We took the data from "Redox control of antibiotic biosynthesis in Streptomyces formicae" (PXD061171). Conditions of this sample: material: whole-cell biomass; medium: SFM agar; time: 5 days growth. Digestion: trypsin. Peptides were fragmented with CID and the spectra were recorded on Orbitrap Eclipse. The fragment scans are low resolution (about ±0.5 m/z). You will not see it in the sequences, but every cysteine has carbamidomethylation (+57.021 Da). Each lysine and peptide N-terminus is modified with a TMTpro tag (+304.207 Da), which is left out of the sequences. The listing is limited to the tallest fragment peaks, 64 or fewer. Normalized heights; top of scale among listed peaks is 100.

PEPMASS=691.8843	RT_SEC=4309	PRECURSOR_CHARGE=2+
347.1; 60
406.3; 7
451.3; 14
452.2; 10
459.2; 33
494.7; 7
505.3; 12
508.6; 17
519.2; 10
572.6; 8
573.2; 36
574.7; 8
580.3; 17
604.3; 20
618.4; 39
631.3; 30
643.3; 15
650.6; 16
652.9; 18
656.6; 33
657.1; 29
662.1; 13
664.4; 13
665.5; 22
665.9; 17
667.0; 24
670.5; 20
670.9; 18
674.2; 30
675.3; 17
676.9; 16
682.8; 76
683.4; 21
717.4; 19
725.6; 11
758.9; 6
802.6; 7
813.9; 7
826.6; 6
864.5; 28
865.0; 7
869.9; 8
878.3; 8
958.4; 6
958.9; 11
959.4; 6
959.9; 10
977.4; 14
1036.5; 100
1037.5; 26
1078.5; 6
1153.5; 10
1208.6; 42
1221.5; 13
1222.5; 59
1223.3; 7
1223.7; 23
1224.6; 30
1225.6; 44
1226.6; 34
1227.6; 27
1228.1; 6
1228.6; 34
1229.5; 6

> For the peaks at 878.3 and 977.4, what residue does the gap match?
Gap 99.1: valine (V), residue mass 99.1.

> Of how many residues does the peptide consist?
10 residues long.

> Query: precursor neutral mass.
Taking the proton mass 1.00728 off the m/z and then multiplying by 2 gives 1381.754 Da.

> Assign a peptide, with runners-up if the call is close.
TVVLFGDGDR
Conf.: 0.99

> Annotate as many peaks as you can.
y3+ 347.1, y5+ 519.2, y8+ 878.3, y9+ 977.4, b1+ 406.3, b2+ 505.3, b3+ 604.3, b4+ 717.4, b5+ 864.5, b7+ 1036.5, b9+ 1208.6, p-H2O++ 682.8, b7+ isotope 1037.5

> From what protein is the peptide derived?
Uncharacterized protein (KY5_1008, A0A291Q3F3), residues 351 to 360.

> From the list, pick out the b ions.
b1, b2, b3, b4, b5, b7 and b9.

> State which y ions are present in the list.
y3, y5, y8 and y9.